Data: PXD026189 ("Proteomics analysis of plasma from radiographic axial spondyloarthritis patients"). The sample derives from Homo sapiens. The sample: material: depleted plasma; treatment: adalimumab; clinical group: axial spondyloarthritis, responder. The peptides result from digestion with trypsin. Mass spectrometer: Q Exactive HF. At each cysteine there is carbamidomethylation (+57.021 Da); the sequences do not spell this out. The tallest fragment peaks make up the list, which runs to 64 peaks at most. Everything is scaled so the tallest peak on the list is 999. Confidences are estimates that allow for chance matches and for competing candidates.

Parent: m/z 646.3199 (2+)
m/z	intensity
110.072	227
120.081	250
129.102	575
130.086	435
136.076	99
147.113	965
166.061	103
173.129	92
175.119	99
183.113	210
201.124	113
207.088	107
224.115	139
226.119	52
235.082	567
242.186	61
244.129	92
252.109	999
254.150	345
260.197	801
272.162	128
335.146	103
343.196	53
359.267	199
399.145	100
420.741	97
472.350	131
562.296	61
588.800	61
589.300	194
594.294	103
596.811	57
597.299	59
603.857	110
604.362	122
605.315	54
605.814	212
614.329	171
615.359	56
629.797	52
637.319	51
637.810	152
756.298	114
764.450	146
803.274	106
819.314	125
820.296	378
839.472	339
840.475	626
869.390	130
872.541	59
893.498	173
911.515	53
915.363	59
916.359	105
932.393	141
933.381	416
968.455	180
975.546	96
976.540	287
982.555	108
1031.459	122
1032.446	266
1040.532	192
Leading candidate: NHM(+15.99)Q(+0.98)YEIVIK [confident]
Modifications: oxidation on M3 and deamidation on Q4
Bonds covered: 8 of 9
Protein: Inter-alpha-trypsin inhibitor heavy chain H1 (ITIH1, P19827)
Protein positions: 171-180
Protein's organism: Homo sapiens
Order not fixed by the main ion series: Y5-E6
Labelled peaks: 252.11 b(2), 147.11 y(1), 260.20 y(2), 129.10 y(1)-H2O, 235.08 b(2)-NH3, 130.09 y(1)-NH3, 933.38 b(7), 820.30 b(6), 976.54 y(8)-CH4SO, 1032.45 b(8), 110.07 immonium H, 359.27 y(3), 589.30 y(9)^2, 1040.53 y(8), 893.50 y(7), 637.81 p-NH3^2, 764.45 y(6), 224.12 a(2), 472.35 y(4), 756.30 b(6)-CH4SO, 803.27 b(6)-NH3, 916.36 b(7)-NH3, 335.15 b(3)-CH4SO, 399.15 b(3), 136.08 immonium Y, 242.19 y(2)-H2O, 915.36 b(7)-H2O, 637.32 p-H2O^2